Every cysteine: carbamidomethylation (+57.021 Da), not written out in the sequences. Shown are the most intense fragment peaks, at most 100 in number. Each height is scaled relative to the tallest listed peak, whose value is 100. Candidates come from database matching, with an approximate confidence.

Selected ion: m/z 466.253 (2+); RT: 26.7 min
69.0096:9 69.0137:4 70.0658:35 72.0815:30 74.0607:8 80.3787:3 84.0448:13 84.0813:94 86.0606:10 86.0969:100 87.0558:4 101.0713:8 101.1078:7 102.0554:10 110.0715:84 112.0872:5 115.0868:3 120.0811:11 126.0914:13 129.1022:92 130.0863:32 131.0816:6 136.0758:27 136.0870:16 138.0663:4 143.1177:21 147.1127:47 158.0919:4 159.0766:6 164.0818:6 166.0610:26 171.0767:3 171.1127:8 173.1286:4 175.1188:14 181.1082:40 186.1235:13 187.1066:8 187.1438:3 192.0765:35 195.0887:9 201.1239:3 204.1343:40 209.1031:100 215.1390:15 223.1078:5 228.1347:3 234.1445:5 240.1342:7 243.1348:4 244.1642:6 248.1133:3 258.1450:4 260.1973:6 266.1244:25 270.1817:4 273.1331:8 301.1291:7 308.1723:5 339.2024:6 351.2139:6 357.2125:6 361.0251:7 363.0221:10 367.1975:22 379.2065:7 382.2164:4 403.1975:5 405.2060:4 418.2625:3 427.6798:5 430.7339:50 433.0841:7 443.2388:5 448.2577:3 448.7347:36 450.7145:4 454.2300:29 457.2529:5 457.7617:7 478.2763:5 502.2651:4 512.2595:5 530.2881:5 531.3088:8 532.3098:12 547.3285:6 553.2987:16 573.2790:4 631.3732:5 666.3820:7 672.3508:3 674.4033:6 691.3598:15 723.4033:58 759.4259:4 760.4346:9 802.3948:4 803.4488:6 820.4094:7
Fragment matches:
| m/z | ion |
|---|---|
| 147.1127 | y1 +K |
| 234.1445 | y2 +S |
| 405.2060 | y4 +NG |
| 631.3732 | y6 +IL |
| 301.1291 | b2 +HY |
| 129.1022 | y1-18 |
| 130.0863 | y1-17 |
| 273.1331 | a2 |
| 84.0813 | immonium K-17 |
| 86.0969 | immonium L/I |
| 87.0558 | immonium N |
| 101.1078 | immonium K |
| 110.0715 | immonium H |
| 136.0758 | immonium Y |
Top hit: HYILNGSK (55%); or another sequence or form (45%)

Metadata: Sample organism: Homo sapiens. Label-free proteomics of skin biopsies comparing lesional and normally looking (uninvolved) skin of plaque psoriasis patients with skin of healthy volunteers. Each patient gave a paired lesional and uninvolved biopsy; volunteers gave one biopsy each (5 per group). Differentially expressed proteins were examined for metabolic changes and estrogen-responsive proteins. The sample: material: healthy skin; clinical group: healthy volunteer. Peptides were produced with trypsin as the protease. Fragmentation by HCD; spectra measured on Q Exactive.